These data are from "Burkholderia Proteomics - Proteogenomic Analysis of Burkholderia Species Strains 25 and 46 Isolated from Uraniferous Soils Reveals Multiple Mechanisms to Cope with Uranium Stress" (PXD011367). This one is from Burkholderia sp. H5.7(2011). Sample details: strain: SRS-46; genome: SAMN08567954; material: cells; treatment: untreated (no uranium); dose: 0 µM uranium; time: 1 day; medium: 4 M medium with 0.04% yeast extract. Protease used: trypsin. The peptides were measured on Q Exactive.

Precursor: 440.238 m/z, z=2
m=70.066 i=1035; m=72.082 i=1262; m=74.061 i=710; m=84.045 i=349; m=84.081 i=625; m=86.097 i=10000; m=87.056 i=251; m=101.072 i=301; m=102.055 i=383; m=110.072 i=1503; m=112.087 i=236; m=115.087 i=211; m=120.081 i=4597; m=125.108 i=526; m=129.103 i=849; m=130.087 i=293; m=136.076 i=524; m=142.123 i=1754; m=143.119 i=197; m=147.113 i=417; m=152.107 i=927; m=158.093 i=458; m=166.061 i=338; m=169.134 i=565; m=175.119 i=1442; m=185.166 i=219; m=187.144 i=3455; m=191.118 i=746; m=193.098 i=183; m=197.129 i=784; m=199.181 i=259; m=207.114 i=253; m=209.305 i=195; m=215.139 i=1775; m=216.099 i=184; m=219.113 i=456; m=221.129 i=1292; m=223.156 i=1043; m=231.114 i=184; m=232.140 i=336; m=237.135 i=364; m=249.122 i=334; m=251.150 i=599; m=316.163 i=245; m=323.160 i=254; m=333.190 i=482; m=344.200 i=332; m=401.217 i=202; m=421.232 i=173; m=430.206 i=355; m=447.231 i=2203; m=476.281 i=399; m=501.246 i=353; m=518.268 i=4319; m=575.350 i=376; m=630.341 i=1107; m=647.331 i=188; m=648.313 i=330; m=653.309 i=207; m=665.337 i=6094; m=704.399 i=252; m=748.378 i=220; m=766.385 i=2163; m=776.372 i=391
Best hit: LTFANTGR, 99%
Mods: none | Elemental formula: C38H62N12O12 | Theoretical neutral mass: 878.4610 Da | Intensity explained: 71% | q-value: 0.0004 | Precursor neutral mass: 878.461 Da
Fragment matches: imm L/I (86.097), y6 (665.337), imm F (120.081), y5 (518.268), a2 (187.144), y4 (447.231), y7 (766.385), b2 (215.139), y1 (175.119), int(TF-CO) (221.129), b2-H2O (197.129), int(FA-CO) (191.118), imm T (74.061), y3 (333.190), y1-NH3 (158.093), int(FA) (219.113), y4-NH3 (430.206), y5-NH3 (501.246), y2 (232.140), int(TF) (249.122), b3-H2O (344.200), y6-NH3 (648.313), imm N (87.056), y3-NH3 (316.163), imm R-NH3 (112.087), y7-H2O (748.378), y6-H2O (647.331), int(NT) (216.099), int(TF-H2O) (231.114)